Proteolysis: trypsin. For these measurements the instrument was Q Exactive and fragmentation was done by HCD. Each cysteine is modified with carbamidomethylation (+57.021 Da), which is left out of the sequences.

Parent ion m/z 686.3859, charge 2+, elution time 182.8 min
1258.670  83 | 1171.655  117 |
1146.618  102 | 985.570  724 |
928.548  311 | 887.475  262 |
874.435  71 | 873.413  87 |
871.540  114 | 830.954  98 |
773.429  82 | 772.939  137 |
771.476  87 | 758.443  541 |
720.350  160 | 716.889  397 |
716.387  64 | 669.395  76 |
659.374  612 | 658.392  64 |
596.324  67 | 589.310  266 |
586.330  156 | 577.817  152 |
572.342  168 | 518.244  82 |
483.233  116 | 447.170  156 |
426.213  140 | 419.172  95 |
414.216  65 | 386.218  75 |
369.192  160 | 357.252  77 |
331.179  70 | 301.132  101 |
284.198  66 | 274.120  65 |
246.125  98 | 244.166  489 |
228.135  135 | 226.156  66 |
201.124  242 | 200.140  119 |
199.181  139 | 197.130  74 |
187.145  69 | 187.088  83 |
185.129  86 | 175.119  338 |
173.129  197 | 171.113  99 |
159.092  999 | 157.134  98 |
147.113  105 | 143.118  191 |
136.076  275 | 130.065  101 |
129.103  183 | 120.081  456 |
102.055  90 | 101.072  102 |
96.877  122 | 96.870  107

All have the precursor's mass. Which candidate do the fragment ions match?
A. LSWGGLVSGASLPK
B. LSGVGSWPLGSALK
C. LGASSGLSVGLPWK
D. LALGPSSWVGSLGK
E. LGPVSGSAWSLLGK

The answer is A, LSWGGLVSGASLPK.

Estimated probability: 0.99
Assignments: 147.113 y1+ | 244.166 y2+ | 357.252 y3+ | 572.342 y6+ | 659.374 y7+ | 758.443 y8+ | 928.548 y10+ | 985.570 y11+ | 1171.655 y12+ | 586.330 y12++ | 1258.670 y13+ | 201.124 b2+ | 129.103 y1-H2O+ | 226.156 y2-H2O+ | 577.817 y12-NH3++ | 369.192 b3-H2O+ | 426.213 b4-H2O+ | 483.233 b5-H2O+ | 596.324 b6-H2O+ | 173.129 a2+ | 143.118 GL-CO internal | 171.113 GL internal | 228.135 GGL internal | 246.125 SW-CO internal | 274.120 SW internal | 301.132 WGG internal | 414.216 WGGL internal | 159.092 imm. W